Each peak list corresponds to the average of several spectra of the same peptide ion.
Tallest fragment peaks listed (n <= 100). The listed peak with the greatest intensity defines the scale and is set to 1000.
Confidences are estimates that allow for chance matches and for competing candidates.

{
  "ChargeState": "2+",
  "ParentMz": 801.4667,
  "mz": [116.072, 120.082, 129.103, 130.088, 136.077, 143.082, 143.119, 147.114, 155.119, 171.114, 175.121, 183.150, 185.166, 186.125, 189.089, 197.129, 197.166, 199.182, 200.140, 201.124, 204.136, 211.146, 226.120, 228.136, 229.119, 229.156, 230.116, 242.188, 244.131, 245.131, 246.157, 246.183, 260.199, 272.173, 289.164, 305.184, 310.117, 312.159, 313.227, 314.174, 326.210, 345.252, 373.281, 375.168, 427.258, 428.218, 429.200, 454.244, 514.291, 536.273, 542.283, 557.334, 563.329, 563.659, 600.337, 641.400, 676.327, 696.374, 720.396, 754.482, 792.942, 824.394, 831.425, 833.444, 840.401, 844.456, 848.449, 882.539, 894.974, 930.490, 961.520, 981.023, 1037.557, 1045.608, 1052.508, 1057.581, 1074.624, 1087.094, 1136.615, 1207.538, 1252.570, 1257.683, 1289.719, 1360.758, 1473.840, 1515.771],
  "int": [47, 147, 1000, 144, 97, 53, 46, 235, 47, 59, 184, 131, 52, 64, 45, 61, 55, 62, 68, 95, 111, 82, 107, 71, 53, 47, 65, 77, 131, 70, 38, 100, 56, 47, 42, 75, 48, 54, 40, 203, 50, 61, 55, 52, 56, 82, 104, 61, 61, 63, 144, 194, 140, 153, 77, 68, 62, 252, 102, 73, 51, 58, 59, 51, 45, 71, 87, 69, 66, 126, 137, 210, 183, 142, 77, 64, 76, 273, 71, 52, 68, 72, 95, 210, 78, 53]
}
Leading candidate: KLAGSALLQYPDVVK
Estimated probability: 99%
Other possibilities: nothing close
Modified residues: none; Calculated mass: 1600.9188 Da; Bonds covered: 11 of 14; Source protein: tRNA-dihydrouridine synthase B (dusB, P0ABT5); Position in protein: 108-122; Stretches of unproven order: G4-A6, P11-D12
Peak labels:
- y1-H2O, 129.103
- y1-NH3, 130.088
- immonium Y, 136.077
- y1, 147.114
- y2-NH3, 229.156
- b2, 242.188
- y2, 246.183
- PDV internal, 312.159
- b3, 313.227
- DVV internal, 314.174
- y3, 345.252
- y5, 557.334
- b11-NH3^2, 563.329
- b7, 641.400
- y6, 720.396
- b8, 754.482
- y7-NH3, 831.425
- y7, 848.449
- b9, 882.539
- b10, 1045.608
- y9-NH3, 1057.581
- y9, 1074.624
- b12, 1257.683
- y12, 1289.719
- y13, 1360.758
- y14, 1473.840

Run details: Origin (species): Escherichia coli. Fragmentation = HCD.